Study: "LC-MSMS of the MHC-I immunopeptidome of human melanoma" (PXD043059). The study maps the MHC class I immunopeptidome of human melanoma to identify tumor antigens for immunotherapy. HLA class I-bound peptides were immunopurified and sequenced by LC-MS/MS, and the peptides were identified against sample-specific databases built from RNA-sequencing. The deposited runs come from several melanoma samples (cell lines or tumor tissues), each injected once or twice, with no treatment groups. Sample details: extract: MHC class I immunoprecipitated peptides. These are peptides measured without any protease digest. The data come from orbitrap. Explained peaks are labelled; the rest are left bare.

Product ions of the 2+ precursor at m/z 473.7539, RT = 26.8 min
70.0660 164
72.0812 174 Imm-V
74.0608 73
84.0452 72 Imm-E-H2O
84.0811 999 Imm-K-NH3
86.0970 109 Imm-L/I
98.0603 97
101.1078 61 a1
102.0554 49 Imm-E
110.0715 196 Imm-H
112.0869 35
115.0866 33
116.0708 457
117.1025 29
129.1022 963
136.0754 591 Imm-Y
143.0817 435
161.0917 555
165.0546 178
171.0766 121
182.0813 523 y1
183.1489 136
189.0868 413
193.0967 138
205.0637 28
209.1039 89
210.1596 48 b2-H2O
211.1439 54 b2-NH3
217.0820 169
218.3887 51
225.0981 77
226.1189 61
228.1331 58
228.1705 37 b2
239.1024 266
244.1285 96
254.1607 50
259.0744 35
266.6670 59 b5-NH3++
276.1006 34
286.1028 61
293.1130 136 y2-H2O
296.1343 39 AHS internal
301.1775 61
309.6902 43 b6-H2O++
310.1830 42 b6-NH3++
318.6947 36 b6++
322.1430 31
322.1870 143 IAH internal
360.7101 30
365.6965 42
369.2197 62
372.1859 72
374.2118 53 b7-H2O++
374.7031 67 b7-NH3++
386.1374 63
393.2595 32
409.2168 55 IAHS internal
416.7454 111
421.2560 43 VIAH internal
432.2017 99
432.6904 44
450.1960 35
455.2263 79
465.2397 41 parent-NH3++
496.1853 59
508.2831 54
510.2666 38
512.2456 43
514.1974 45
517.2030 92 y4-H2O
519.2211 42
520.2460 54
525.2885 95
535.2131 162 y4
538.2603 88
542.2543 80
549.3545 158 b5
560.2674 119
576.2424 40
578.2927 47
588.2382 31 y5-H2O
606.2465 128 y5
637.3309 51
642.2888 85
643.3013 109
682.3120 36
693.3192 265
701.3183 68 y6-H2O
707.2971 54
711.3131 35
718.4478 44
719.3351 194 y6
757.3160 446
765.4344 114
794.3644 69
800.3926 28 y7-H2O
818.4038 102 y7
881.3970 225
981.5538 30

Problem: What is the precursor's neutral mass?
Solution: By the relation M = (m/z − 1.00728) × 2, M is 945.493 Da.

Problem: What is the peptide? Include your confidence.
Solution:
* KVIAHSEY | near certain, 99%

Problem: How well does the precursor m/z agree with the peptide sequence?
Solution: Calc. m/z 473.7533, error +1.3 ppm.

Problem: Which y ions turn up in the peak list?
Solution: y1, y4, y5, y6 and y7.

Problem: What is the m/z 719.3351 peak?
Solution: m/z 719.3351 represents y6, namely the last 6 residues (IAHSEY), charge 1+.

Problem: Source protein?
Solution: 5-formyltetrahydrofolate cyclo-ligase (MTHFS, P49914), residues 39 to 46.